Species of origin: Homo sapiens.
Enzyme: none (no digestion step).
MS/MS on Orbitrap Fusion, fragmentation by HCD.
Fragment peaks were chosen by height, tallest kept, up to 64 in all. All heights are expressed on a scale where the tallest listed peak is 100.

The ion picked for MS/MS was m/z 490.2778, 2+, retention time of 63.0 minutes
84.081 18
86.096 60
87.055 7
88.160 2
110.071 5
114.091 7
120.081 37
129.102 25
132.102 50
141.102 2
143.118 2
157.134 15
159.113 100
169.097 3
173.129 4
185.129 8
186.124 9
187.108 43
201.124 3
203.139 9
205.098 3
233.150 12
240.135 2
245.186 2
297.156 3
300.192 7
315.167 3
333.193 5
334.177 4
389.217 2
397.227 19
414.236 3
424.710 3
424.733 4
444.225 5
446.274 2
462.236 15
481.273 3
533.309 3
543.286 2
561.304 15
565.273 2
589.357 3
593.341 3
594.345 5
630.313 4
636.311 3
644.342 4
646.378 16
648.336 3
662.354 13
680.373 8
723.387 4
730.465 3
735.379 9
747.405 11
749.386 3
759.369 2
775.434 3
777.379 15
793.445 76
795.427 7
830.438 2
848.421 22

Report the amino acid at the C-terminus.
The residue is leucine or isoleucine (L/I).

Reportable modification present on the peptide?
No modification to report.

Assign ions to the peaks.
84.081 is imm. K-NH3; 86.096 is imm. L/I; 114.091 is y1-H2O; 120.081 is imm. F; 132.102 is y1; 159.113 is a2; 169.097 is b2-H2O; 173.129 is int VT-CO; 186.124 is int GK; 187.108 is b2; 201.124 is int VT; 205.098 is int FG; 233.150 is y2; 297.156 is int GKE-H2O; 315.167 is int GKE; 333.193 is int FGK; 334.177 is b3; 397.227 is y7²⁺; 414.236 is int GKEV; 424.733 is b8²⁺; 462.236 is int FGKE; 481.273 is p-H2O²⁺; 589.357 is y5; 646.378 is y6; 648.336 is b6; 747.405 is b7; 775.434 is y7-H2O; 793.445 is y7; 830.438 is b8-H2O

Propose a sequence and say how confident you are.
SVFGKEVTL
Chance of being right: 0.99

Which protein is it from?
RNA-binding protein 43 (RBM43, Q6ZSC3), residues 117 to 125.